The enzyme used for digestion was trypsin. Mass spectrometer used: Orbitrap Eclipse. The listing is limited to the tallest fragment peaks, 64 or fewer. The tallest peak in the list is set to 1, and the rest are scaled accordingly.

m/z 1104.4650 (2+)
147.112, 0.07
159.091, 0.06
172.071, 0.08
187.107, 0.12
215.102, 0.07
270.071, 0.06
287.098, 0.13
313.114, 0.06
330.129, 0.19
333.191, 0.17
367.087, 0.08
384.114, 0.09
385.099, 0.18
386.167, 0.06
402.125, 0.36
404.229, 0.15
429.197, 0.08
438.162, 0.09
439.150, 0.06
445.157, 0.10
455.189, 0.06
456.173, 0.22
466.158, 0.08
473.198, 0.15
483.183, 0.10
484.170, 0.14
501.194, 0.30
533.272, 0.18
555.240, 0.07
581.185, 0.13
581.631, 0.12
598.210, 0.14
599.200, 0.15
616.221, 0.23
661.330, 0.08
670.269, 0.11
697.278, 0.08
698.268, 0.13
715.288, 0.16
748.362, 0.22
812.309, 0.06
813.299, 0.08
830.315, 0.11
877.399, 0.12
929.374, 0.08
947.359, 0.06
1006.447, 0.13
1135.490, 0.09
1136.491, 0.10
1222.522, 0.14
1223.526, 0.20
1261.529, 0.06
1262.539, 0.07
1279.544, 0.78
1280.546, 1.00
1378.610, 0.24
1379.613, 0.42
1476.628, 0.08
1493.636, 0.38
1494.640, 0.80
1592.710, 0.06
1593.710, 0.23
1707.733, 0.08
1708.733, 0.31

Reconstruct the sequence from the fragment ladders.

The neutral mass of the precursor (m/z 1104.4650, 2+) is 2206.915 Da.

Reading the y ions from the C-terminus, with water plus a proton (19.018) as the start:
y1 147.112: +128.094 = K
y2 333.191: +186.079 = W
y3 404.229: +71.038 = A
y4 533.272: +129.043 = E
y5 661.330: +128.058 = Q
y6 748.362: +87.032 = S
y7 877.399: +129.037 = E
y8 1006.447: +129.048 = E
y9 1135.490: +129.043 = E
y10 1222.522: +87.032 = S
y11 1279.544: +57.022 = G
y12 1378.610: +99.066 = V
y13 1493.636: +115.026 = D
y14 1592.710: +99.074 = V
y15 1707.733: +115.023 = D
The gap from the last y ion to the whole peptide (MH+) is 500.19, which corresponds to a gap, left open

b-ion ladder, read starting at the N-terminus, from a single proton (1.007):
b2 172.071: +171.064 = tentatively G + N, order unknown
b3 287.098: +115.027 = D
b4 402.125: +115.027 = D
b5 501.194: +99.069 = V
b6 616.221: +115.027 = D
b7 715.288: +99.067 = V
b8 830.315: +115.027 = D

Reading, N- to C-terminus: [171.064 Da]DDVDVDVGSEEESQEAWK (unresolved stretches are given as masses).

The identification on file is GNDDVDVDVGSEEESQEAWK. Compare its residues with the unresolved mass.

The gap of 171.064 is GN, calculated 171.064.
Its calculated mass is 2206.914 Da, and the precursor gives 2206.915.

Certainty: almost certain
Identified fragments: 147.112 y1+, 333.191 y2+, 404.229 y3+, 533.272 y4+, 661.330 y5+, 748.362 y6+, 877.399 y7+, 1006.447 y8+, 1135.490 y9+, 1222.522 y10+, 1279.544 y11+, 1378.610 y12+, 1493.636 y13+, 1592.710 y14+, 1707.733 y15+, 172.071 b2+, 287.098 b3+, 402.125 b4+, 501.194 b5+, 616.221 b6+, 715.288 b7+, 830.315 b8+, 1261.529 y11-H2O+, 270.071 b3-NH3+, 384.114 b4-H2O+, 385.099 b4-NH3+, 483.183 b5-H2O+, 484.170 b5-NH3+, 598.210 b6-H2O+, 599.200 b6-NH3+, 697.278 b7-H2O+, 698.268 b7-NH3+, 812.309 b8-H2O+, 473.198 a5+, 187.107 int(DV-CO), 215.102 int(DV), 330.129 int(DDV), 429.197 int(DVDV), 445.157 int(DDVD), 159.091 imm. W, 1136.491 y9+ isotope, 1223.526 y10+ isotope, 1262.539 y11-H2O+ isotope, 1280.546 y11+ isotope